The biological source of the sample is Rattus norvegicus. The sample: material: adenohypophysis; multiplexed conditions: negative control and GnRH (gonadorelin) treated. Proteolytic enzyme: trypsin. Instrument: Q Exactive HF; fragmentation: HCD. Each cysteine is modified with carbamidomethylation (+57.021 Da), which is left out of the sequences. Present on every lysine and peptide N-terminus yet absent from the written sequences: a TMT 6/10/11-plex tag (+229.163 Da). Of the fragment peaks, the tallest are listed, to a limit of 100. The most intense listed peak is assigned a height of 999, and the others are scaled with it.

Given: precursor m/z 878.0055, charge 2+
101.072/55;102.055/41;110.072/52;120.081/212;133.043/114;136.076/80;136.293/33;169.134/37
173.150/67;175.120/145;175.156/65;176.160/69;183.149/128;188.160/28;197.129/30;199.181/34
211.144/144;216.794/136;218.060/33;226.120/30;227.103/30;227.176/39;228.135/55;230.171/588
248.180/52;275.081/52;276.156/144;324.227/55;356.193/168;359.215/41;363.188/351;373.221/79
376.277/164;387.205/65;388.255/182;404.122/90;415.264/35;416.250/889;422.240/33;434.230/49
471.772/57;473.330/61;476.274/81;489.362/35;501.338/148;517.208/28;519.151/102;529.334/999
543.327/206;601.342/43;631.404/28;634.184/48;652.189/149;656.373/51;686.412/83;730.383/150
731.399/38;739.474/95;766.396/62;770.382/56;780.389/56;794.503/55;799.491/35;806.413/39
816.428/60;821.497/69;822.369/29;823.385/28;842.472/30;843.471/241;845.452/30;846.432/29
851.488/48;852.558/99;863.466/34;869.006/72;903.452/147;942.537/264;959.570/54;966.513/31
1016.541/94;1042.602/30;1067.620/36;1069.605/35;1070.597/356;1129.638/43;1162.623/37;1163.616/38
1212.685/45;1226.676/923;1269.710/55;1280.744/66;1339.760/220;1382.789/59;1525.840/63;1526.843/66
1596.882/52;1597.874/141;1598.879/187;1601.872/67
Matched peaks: [(175.120, "y(1)"), (373.221, "y(3)"), (543.327, "y(5)"), (816.428, "y(8)"), (903.452, "y(9)"), (1016.541, "y(10)"), (1226.676, "y(12)"), (1339.760, "y(13)"), (416.250, "b(1)"), (529.334, "b(2)"), (739.474, "b(4)"), (852.558, "b(5)"), (1212.685, "b(9)"), (1269.710, "b(10)"), (1382.789, "b(11)"), (356.193, "y(3)-NH3"), (388.255, "a(1)"), (501.338, "a(2)"), (869.006, "precursor-H2O++"), (183.149, "int(LP-CO)"), (199.181, "int(LI-CO)"), (211.144, "int(LP)"), (227.176, "int(LI)"), (324.227, "int(LPL)"), (102.055, "imm E"), (230.171, "intact tag")]
Leading candidate: WLPLISGSEGLPTR (high, 99%)
Elemental formula: C78[13C]4H132N19[15N]O22 | Share of listed intensity explained: 51% | Organism: Rattus norvegicus | Residues the ladder does not order: P3-L4, G7-E9, P12-T13